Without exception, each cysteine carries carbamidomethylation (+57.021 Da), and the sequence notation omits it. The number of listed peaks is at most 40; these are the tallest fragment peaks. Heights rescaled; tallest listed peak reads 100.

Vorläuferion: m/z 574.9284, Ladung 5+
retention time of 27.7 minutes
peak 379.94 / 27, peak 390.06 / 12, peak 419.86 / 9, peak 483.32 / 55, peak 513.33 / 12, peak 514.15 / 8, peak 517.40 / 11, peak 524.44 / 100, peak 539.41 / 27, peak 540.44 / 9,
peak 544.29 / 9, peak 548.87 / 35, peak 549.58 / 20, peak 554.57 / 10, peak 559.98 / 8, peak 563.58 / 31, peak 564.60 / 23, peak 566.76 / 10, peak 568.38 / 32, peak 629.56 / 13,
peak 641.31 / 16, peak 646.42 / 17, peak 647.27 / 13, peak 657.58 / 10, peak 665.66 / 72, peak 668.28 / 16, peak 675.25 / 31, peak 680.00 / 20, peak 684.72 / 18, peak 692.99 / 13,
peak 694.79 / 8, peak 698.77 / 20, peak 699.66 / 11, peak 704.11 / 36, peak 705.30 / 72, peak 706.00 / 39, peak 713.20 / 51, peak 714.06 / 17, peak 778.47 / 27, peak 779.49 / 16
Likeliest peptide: unidentified

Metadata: Sample from Mus musculus. The proteins had been digested by trypsin. Precursors were fragmented using CID; instrument: Orbitrap Fusion ETD. Expect fragment mass errors of up to 0.5 m/z.